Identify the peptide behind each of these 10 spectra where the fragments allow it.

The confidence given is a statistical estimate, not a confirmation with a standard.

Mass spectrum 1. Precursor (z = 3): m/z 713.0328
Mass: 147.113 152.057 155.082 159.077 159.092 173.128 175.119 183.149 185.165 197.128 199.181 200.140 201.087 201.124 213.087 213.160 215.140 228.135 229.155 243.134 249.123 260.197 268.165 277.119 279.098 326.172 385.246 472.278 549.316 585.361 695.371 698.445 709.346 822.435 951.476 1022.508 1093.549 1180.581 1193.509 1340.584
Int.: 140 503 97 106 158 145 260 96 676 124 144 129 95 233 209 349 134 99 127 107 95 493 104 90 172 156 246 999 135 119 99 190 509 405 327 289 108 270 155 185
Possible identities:
1. IVFENPDPSDGFVLIPDLK and a sodium ion in place of a proton (+21.982 Da), position not fixed by the fragments [0.40]
Measured neutral mass: 2136.077 Da
Fragment annotation: 147.113 = y1, 185.165 = a2, 213.160 = b2, 260.197 = y2, 326.172 = internal IPD, 472.278 = y4, 585.361 = y5, 698.445 = y6, 1193.509 = b11, 1340.584 = b12

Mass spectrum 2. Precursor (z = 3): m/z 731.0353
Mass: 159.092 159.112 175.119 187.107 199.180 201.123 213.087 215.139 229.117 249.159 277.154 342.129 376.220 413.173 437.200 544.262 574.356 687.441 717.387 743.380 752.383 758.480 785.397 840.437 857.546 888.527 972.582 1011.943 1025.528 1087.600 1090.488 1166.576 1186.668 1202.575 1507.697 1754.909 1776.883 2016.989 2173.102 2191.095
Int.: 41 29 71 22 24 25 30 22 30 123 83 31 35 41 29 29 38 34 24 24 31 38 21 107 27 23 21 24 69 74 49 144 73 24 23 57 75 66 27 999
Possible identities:
1. SVIDLRPEDVAQESGILGDR, carrying a sodium ion in place of a proton (+21.982 Da) at an undetermined site [0.40]
Measured neutral mass: 2190.084 Da
Fragment annotation: 159.112 = a2, 175.119 = y1, 187.107 = b2, 717.387 = y7, 1025.528 = b9, 1166.576 = y11, 1507.697 = y14, 1776.883 = y16, 2016.989 = b19, 2191.095 = precursor

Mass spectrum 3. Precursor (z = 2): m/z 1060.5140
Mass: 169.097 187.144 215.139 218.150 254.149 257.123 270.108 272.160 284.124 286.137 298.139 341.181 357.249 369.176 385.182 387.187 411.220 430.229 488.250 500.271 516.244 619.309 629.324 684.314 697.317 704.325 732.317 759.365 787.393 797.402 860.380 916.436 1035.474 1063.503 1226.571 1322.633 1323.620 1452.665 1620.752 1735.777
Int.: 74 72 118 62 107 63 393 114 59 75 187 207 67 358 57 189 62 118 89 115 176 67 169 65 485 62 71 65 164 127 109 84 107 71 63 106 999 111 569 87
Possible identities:
1. ITGLDPAEPYFQ(+0.98)GTPEEVR [0.99]
Monoisotopic mass: 2119.0110 Da; Matched intensity: 56%; Bond coverage: 11 of 18; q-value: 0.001; Measured neutral mass: 2119.013 Da
Fragment annotation: 169.097 = internal PA, 187.144 = a2, 215.139 = b2, 254.149 = b3-18, 272.160 = b3, 284.124 = internal DPA, 286.137 = internal GLD, 298.139 = internal PAE, 387.187 = internal TGLD, 500.271 = b5, 629.324 = y5, 787.393 = y7, 797.402 = b8, 916.436 = y8, 1063.503 = y9, 1226.571 = y10, 1323.620 = y11, 1452.665 = y12, 1620.752 = y14, 1735.777 = y15

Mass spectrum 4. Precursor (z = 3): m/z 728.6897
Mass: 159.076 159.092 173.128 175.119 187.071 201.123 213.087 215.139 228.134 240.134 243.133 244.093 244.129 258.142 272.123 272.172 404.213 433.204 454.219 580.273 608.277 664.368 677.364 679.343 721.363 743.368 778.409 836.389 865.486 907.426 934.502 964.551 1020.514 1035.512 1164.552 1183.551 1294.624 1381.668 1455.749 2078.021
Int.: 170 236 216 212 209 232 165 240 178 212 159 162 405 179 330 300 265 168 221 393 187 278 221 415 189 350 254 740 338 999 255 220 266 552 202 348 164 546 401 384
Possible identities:
1. (+57.02)-LGEHNIDALEGGEQFIDAAK [0.30]
Measured neutral mass: 2183.047 Da
Fragment annotation: 201.123 = y2-17, 228.134 = b2, 244.093 = internal EGG, 404.213 = y4, 454.219 = b8^2, 608.277 = b5, 664.368 = y6, 721.363 = b6, 836.389 = b7, 907.426 = b8, 1020.514 = b9, 1035.512 = y10, 1164.552 = y11

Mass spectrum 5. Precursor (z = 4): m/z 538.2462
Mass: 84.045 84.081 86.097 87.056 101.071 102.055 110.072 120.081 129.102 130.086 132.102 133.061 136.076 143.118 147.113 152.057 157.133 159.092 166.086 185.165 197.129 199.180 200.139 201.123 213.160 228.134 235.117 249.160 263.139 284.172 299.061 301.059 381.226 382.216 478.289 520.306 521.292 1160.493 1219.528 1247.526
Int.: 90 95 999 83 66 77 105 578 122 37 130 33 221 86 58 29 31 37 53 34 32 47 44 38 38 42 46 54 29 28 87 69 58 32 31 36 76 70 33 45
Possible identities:
1. YLLNGVEFADSFNFNPHK plus a calcium ion in place of two protons (+37.947 Da), site not determined [0.40]
Measured neutral mass: 2148.956 Da
Fragment annotation: 84.081 = Imm-K-17, 86.097 = Imm-L/I, 87.056 = Imm-N, 110.072 = Imm-H, 120.081 = Imm-F, 129.102 = y1-18, 130.086 = y1-17, 136.076 = Imm-Y, 147.113 = y1, 200.139 = internal LN-28, 228.134 = internal LN, 235.117 = internal PH, 249.160 = a2, 284.172 = y2, 381.226 = y3, 1160.493 = b10, 1219.528 = a11, 1247.526 = b11

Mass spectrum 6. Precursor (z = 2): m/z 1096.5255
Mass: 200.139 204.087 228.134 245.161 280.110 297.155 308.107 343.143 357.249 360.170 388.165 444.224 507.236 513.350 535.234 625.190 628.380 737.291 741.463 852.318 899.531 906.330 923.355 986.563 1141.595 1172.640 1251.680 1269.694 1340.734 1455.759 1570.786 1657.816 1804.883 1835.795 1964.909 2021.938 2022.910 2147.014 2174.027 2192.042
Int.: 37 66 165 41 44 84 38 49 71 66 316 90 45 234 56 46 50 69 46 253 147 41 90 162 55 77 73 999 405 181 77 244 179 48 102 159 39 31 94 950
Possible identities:
1. (+57.02)-LGC(+57.02)FSDDAPWSGTLDRPLK [0.85]
Monoisotopic mass: 2191.0368 Da; Matched intensity: 89%; Bond coverage: 15 of 18; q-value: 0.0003; Measured neutral mass: 2191.036 Da
Fragment annotation: 200.139 = a2, 228.134 = b2, 280.110 = internal C(+57.02)F-28, 308.107 = internal C(+57.02)F, 357.249 = y3, 360.170 = a3, 388.165 = b3, 507.236 = a4, 513.350 = y4, 535.234 = b4, 628.380 = y5, 737.291 = b6, 741.463 = y6, 852.318 = b7, 899.531 = y8, 923.355 = b8, 986.563 = y9, 1172.640 = y10, 1251.680 = y11-18, 1269.694 = y11, 1340.734 = y12, 1455.759 = y13, 1570.786 = y14, 1657.816 = y15, 1804.883 = y16, 1835.795 = b16, 1964.909 = y17, 2021.938 = y18, 2192.042 = precursor

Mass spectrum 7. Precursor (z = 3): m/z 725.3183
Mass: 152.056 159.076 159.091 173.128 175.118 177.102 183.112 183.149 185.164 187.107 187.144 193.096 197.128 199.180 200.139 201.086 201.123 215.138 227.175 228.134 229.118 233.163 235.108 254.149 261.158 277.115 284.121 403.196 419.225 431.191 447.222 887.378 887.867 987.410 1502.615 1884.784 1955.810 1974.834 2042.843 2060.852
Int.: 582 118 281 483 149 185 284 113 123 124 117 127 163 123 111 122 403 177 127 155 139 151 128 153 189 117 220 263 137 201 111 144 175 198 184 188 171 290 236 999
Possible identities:
1. ISAEGVDIVLDC(+57.02)LC(+57.02)GDNTGK and a calcium ion in place of two protons (+37.947 Da), position not fixed by the fragments [0.30]
Measured neutral mass: 2172.933 Da
Fragment annotation: 159.076 = internal SA, 173.128 = a2, 183.112 = b2-18, 187.107 = y2-17, 201.086 = internal AE, 201.123 = b2, 229.118 = internal DI, 254.149 = b3-18, 419.225 = y4, 887.378 = y16^2, 987.410 = y18^2, 1502.615 = y13, 1884.784 = y17-18, 1955.810 = y18-18, 2042.843 = y19-18, 2060.852 = y19

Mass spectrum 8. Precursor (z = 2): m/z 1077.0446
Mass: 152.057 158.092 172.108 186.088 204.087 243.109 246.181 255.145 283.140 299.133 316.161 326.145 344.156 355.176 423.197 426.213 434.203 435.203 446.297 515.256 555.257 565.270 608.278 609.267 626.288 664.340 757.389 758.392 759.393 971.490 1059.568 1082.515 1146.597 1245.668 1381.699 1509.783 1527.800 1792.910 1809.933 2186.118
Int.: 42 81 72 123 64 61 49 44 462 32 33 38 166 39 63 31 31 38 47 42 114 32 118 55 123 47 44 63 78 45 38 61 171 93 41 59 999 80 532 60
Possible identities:
1. (+57.02)-GAGTPGQPGQVSQQELDTVVK [0.40]
Measured neutral mass: 2152.075 Da
Fragment annotation: 158.092 = a2, 186.088 = b2, 243.109 = b3, 246.181 = y2, 283.140 = internal PGQ, 316.161 = a4, 326.145 = b4-18, 344.156 = b4, 423.197 = b5-18, 446.297 = y4, 565.270 = internal PGQPGQ, 608.278 = b7-18, 609.267 = b7-17, 626.288 = b7, 1059.568 = y9, 1146.597 = y10, 1245.668 = y11, 1509.783 = y14-18, 1527.800 = y14, 1792.910 = y17-17, 1809.933 = y17

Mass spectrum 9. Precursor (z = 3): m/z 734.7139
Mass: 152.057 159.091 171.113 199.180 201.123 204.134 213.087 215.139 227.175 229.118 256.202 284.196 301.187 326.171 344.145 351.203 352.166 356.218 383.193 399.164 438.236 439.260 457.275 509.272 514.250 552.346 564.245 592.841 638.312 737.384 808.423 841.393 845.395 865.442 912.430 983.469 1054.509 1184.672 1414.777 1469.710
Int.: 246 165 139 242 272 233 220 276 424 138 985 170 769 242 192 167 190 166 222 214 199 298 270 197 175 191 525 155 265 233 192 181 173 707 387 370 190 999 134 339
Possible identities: unknown
Measured neutral mass: 2201.120 Da

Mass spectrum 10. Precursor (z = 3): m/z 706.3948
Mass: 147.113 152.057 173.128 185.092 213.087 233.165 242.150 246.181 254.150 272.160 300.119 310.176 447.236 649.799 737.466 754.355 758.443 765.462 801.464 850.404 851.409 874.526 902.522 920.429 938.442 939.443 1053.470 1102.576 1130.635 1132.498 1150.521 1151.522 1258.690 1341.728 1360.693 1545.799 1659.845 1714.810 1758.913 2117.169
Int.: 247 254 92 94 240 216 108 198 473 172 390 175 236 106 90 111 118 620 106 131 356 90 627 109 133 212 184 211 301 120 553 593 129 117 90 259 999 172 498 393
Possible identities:
1. (+57.02)-LERPVIHIDQTGENVIVK [0.70]
Measured neutral mass: 2116.163 Da
Fragment annotation: 147.113 = y1, 246.181 = y2, 272.160 = a2, 737.466 = a6, 758.443 = y7, 765.462 = b6, 874.526 = a7, 902.522 = b7, 1102.576 = y10, 1130.635 = b9, 1258.690 = b10, 1341.728 = b11-18, 1545.799 = b13, 1659.845 = b14, 1758.913 = b15, 2117.169 = precursor

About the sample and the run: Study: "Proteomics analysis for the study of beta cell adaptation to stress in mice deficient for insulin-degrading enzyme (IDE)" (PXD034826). The biological source of the sample is Mus musculus. Cleavage enzyme: trypsin. Acquisition was done on timsTOF. Multiply charged fragments may be listed at their singly charged m/z, since the data were charge-deconvoluted.